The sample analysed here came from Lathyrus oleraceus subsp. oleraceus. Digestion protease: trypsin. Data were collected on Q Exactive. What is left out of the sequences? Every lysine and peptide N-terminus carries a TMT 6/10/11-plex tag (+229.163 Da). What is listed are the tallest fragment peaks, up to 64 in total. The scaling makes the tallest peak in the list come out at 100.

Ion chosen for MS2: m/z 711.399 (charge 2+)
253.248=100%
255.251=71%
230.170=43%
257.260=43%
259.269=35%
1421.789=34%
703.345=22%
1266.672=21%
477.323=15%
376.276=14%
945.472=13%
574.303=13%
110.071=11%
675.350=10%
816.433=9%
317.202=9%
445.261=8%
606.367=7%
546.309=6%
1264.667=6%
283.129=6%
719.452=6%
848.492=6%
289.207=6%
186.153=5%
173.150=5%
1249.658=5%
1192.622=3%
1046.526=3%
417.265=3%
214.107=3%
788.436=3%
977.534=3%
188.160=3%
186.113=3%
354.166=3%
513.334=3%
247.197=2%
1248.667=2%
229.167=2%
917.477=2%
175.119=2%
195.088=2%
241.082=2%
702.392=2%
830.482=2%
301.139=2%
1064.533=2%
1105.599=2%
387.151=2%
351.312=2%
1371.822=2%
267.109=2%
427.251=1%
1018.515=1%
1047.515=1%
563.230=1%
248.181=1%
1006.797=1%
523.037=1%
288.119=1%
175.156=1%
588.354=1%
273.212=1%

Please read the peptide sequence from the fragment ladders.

The uncharged mass of the precursor at m/z 711.399 (2+) is 1420.783 Da.

y series read C-terminus first; origin at water plus a proton (19.018):
y1 376.276: +357.258 = K(+229.16)
y2 477.323: +101.047 = T
y3 606.367: +129.044 = E
y4 719.452: +113.085 = L/I
y5 848.492: +129.040 = E
y6 977.534: +129.042 = E
y7 1105.599: +128.065 = Q
Last y ion to whole peptide (MH+): 316.19 = S with the terminal +229.16

b fragments, read from the N-terminus, starting with one proton (1.007):
b1 317.202: +316.195 = S with the terminal +229.16
b2 445.261: +128.059 = Q
b3 574.303: +129.042 = E
b4 703.345: +129.042 = E
b5 816.433: +113.088 = L/I
b6 945.472: +129.039 = E
b7 1046.526: +101.054 = T
Beyond the last b ion, up to the whole peptide (MH+, less water): 357.25 = K(+229.16)

The assignment is SQEELETK, and calculation gives its mass as 1420.782 Da. Note that the steps do not separate L from I.

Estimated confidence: 99%
Annotated peaks: 230.170 (whole tag) | 289.207 (a1) | 317.202 (b1) | 376.276 (y1) | 387.151 (QEE internal) | 417.265 (a2) | 427.251 (b2-H2O) | 445.261 (b2) | 477.323 (y2) | 546.309 (a3) | 574.303 (b3) | 588.354 (y3-H2O) | 606.367 (y3) | 675.350 (a4) | 702.392 (p-H2O^2) | 703.345 (b4) | 719.452 (y4) | 788.436 (a5) | 816.433 (b5) | 830.482 (y5-H2O) | 848.492 (y5) | 917.477 (a6) | 945.472 (b6) | 977.534 (y6) | 1046.526 (b7) | 1105.599 (y7) | 1421.789 (p)